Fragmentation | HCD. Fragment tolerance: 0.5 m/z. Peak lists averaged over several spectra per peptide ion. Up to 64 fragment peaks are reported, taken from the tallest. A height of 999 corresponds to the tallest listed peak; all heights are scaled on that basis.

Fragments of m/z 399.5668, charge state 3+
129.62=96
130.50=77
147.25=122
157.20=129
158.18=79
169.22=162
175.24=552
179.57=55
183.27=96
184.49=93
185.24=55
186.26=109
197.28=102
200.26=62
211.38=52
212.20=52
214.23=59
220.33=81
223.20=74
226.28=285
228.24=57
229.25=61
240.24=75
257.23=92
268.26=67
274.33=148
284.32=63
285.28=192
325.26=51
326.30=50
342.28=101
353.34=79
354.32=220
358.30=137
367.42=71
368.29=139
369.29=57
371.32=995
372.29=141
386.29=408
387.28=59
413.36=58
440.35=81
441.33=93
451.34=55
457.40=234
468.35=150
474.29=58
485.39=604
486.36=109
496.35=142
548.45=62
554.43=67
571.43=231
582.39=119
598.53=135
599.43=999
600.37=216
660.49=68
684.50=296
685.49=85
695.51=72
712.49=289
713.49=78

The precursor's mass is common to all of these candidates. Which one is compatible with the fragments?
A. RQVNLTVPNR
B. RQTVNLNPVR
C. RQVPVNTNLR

Candidate B, RQTVNLNPVR. Number of matched b and y ions: 5 for A, 11 for B and 3 for C.

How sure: 99%
Matched peaks: y1-H2O at 157.20, y1 at 175.24, y3^2 at 186.26, a2 or y2-NH3 at 257.23, b2-NH3 at 268.26, y2 at 274.33, b2 at 285.28, y3-H2O at 353.34, y3-NH3 at 354.32, a3 at 358.30, b3-H2O at 368.29, y3 at 371.32, y3 13C at 372.29, b3 at 386.29, b3 13C at 387.28, b4-NH3 or y4-NH3 at 468.35, y4 or b4 at 485.39, y5 at 598.53, b5 at 599.43, b5 13C at 600.37, y6 or b6 at 712.49